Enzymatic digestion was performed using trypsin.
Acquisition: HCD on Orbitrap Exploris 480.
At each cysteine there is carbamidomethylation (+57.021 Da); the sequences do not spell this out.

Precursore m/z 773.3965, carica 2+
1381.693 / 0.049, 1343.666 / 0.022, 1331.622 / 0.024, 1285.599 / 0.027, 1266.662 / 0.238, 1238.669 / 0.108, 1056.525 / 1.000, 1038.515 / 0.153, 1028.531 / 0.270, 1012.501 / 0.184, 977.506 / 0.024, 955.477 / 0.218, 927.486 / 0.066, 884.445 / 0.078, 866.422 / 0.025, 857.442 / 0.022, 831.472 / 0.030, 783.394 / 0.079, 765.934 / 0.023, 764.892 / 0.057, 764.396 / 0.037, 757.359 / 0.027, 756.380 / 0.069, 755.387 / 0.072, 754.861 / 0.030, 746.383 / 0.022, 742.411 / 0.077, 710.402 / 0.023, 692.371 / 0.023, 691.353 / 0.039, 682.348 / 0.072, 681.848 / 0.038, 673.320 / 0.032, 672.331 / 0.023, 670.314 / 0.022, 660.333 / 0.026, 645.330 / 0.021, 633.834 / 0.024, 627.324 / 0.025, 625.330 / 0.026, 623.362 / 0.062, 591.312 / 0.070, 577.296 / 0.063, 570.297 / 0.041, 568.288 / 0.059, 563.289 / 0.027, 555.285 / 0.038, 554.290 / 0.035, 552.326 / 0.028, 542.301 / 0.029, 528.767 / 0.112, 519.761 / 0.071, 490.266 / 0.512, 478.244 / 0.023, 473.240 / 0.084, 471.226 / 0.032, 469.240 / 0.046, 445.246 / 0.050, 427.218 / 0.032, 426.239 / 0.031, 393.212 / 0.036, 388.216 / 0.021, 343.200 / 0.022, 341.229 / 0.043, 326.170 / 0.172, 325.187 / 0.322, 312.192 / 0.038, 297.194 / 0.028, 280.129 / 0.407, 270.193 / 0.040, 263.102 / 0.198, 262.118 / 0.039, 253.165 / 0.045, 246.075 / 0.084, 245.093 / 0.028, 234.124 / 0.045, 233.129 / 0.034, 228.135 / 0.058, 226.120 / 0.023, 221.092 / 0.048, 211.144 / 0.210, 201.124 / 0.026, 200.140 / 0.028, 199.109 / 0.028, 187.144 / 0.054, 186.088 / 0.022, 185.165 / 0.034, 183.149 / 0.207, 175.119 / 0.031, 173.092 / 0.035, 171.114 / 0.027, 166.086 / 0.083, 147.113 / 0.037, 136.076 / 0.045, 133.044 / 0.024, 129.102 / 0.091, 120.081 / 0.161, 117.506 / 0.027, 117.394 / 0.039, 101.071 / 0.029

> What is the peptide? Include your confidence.
1) IRAPNACTATPLNF, high, 99%

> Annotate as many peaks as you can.
166.086	y1
280.129	y2
393.212	y3
490.266	y4
591.312	y5
270.193	b2
341.229	b3
552.326	b5
623.362	b6
783.394	b7
884.445	b8
955.477	b9
478.244	b9^2+
1056.525	b10
528.767	b10^2+
577.296	b11^2+
1266.662	b12
633.834	b12^2+
262.118	y2-H2O
263.102	y2-NH3
473.240	y4-NH3
645.330	y6-NH3
253.165	b2-NH3
866.422	b8-H2O
469.240	b9-H2O^2+
1038.515	b10-H2O
519.761	b10-H2O^2+
568.288	b11-H2O^2+
681.848	b13-H2O^2+
682.348	b13-NH3^2+
927.486	a9
1028.531	a10
1238.669	a12
764.396	precursor-H2O^2+
171.114	int(TP-CO)
173.092	int(TA)
183.149	int(PL-CO)
186.088	int(NA)
199.109	int(TP)
200.140	int(LN-CO)
211.144	int(PL)
228.135	int(LN)
312.192	int(TPL)
325.187	int(PLN)
120.081	Imm-F
133.044	Imm-C(cam)
764.892	precursor-H2O^2+ iso1

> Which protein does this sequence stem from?
Alkaline phosphatase PafA (pafA, A0A6N2WQR8, Bacteroides intestinalis), residues 509 to 522; it is shared, with other genes numbering 3.